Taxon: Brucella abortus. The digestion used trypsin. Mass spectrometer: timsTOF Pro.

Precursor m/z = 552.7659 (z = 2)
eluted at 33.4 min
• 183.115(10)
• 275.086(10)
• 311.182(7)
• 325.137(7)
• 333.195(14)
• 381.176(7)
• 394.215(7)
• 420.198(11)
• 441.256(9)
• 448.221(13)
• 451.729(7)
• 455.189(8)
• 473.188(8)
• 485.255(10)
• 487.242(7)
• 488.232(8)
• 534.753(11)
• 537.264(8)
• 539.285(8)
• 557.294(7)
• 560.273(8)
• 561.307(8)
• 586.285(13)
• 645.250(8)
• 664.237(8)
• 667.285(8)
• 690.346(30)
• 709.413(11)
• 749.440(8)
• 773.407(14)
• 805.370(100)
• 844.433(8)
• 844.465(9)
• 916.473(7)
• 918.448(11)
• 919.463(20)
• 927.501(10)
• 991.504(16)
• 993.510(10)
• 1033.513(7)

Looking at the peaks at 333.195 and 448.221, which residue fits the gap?
Here the gap is 115.026, a match for aspartate (D) with its residue mass of 115.027.

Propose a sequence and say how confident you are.
ADLDEIDWK (prob. 99%)

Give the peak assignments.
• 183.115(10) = ?
• 275.086(10) = ?
• 311.182(7) = ?
• 325.137(7) = ?
• 333.195(14) = y2
• 381.176(7) = ?
• 394.215(7) = ?
• 420.198(11) = ?
• 441.256(9) = ?
• 448.221(13) = y3
• 451.729(7) = ?
• 455.189(8) = ?
• 473.188(8) = int. DLDE
• 485.255(10) = ?
• 487.242(7) = ?
• 488.232(8) = ?
• 534.753(11) = ?
• 537.264(8) = ?
• 539.285(8) = ?
• 557.294(7) = ?
• 560.273(8) = ?
• 561.307(8) = y4
• 586.285(13) = ?
• 645.250(8) = ?
• 664.237(8) = ?
• 667.285(8) = ?
• 690.346(30) = y5
• 709.413(11) = ?
• 749.440(8) = ?
• 773.407(14) = ?
• 805.370(100) = y6
• 844.433(8) = ?
• 844.465(9) = ?
• 916.473(7) = ?
• 918.448(11) = y7
• 919.463(20) = ?
• 927.501(10) = ?
• 991.504(16) = ?
• 993.510(10) = ?
• 1033.513(7) = ?

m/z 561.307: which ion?
m/z 561.307 = y4; the last 4 residues (IDWK), charge 1+.